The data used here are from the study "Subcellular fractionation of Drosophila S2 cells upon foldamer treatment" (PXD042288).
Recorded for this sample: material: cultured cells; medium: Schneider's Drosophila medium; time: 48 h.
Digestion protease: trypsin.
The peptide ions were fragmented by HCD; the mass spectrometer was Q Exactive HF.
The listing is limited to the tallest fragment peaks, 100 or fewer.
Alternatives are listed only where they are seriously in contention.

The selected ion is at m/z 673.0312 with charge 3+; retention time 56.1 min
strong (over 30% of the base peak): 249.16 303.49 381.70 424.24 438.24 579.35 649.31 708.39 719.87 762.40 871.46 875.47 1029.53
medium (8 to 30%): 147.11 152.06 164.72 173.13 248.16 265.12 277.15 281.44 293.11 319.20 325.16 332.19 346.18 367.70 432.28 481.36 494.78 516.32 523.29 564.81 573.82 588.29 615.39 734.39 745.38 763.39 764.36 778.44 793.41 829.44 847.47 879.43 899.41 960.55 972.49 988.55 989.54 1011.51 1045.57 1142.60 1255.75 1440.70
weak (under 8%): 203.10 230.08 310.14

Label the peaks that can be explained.
- 875.47: b7+
- 1029.53: y9+
- 438.24: b7++
- 762.40: b6+
- 381.70: b6++
- 871.46: y7+
- 719.87: b12++
- 708.39: y6+
- 579.35: y5+
- 649.31: b5+
- 1142.60: y10+
- 319.20: y3+
- 325.16: b5++
- 972.49: y8+
- 793.41: b13++
- 1011.51: y9-H2O+
- 494.78: b8++
- 988.55: b8+
- 147.11: y1+
- 564.81: b10-H2O++
- 248.16: y2+
- 1045.57: b9+
- 523.29: b9++
- 573.82: b10++
- 432.28: y4+
- 745.38: b6-NH3+
- 293.11: int YE
- 265.12: int TY
- 734.39: a6+
- 203.10: b3-H2O++

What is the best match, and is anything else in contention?
* HERPELLLGTYEFLATK (prob. 99%)

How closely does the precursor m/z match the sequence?
The theoretical m/z is 673.0300, which gives an error of +1.9 ppm.

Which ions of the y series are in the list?
y1, y2, y3, y4, y5, y6, y7, y8, y9 and y10.